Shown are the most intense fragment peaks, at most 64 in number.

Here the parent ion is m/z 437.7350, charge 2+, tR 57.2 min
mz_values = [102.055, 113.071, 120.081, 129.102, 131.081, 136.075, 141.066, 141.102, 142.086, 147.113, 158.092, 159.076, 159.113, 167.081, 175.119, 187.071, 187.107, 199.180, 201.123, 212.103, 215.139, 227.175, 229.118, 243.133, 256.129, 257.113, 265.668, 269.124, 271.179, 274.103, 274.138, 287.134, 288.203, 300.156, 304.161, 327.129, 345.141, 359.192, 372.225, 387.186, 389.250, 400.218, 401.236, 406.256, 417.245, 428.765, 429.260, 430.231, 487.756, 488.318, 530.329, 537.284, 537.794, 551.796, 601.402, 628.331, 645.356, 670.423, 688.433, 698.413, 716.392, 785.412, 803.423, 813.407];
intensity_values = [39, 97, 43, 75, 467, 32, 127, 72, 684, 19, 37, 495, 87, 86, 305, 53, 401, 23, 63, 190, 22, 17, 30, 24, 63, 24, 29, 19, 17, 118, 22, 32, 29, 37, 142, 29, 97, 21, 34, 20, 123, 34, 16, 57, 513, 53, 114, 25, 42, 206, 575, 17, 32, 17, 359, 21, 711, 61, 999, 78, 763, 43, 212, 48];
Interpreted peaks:
175.119,y1+ +R
304.161,y2+ +E
417.245,y3+ +L
530.329,y4+ +I
265.668,y4++
645.356,y5+ +D
716.392,y6+ +A
803.423,y7+ +S
159.076,b2+ +AS
345.141,b4+ +AD
158.092,y1-NH3+
287.134,y2-NH3+
400.218,y3-NH3+
628.331,y5-NH3+
785.412,y7-H2O+
141.066,b2-H2O+
212.103,b3-H2O+
327.129,b4-H2O+
131.081,a2+
187.071,int. AD
199.180,int. IL-CO
201.123,int. DI-CO
215.139,int. LE-CO
227.175,int. IL
229.118,int. DI
243.133,int. LE
274.103,int. SAD
300.156,int. ADI
387.186,int. SADI
102.055,immonium E
Proposed sequence: ASADILER (very high)
Modified residues: none
Calculated mass: 873.4556 Da
Backbone bonds with an ion: 7 of 7
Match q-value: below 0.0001
Measured neutral mass: 873.455 Da
Order not fixed by the main ion series: none

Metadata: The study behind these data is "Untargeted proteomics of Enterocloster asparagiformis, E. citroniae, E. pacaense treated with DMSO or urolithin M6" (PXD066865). Sample details: material: cell lysate; treatment: vehicle (DMSO); time: 4 h. The peptides come from proteins digested with trypsin. Acquired on Orbitrap Fusion.